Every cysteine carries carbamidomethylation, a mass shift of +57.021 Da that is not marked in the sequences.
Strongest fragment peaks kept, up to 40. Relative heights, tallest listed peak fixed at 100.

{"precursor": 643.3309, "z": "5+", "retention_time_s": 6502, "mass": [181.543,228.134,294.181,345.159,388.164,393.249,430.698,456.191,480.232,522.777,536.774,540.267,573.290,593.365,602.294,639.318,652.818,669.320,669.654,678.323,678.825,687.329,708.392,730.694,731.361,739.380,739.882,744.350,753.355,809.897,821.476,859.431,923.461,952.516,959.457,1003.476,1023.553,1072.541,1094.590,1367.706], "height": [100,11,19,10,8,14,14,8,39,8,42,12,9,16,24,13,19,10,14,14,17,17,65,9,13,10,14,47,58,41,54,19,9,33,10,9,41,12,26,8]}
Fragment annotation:
294.181  y2 +FK
393.249  y3 +V
593.365  y5 +TV
708.392  y6 +D
821.476  y7 +L
952.516  y8 +M
1023.553  y9 +A
1094.590  y10 +A
1367.706  y12 +CL
430.698  b7²⁺
959.457  b8 +V
480.232  b8²⁺
1072.541  b9 +L
536.774  b9²⁺
602.294  b10²⁺ +M
652.818  b11²⁺ +T
753.355  b13²⁺ +SN
809.897  b14²⁺ +I
540.267  b14³⁺
859.431  b15²⁺ +V
573.290  b15³⁺
923.461  b16²⁺ +Q
1003.476  b17²⁺ +C
669.320  b17³⁺
730.694  b19³⁺ +LA
739.380  y13-H2O²⁺
687.329  b12-H2O²⁺
744.350  b13-H2O²⁺
228.134  int NI
345.159  int CLA
388.164  int VQC
669.654  b17³⁺ isotope
739.882  y13-H2O²⁺ isotope
Peptide matches:
1. HLEEHVDVLMTSNIVQCLAAMLDTVVFK (0.99)
Modifications: only the fixed ones
Mass error: +3.2 ppm
Bonds covered: 18 of 27
Neutral mass: 3211.618 Da
Residues the ladder does not order: H1-D7, S12-N13, T24-V25, F27-K28

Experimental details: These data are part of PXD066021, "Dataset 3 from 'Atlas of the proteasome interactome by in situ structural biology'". Sample origin: Homo sapiens. Conditions of this sample: strain: HCT116; material: cells; genotype: RPN11 biotin-TEV tagged knock-in; treatment: in situ SDA UV crosslinking. The protease used was trypsin. Spectra from Orbitrap Eclipse.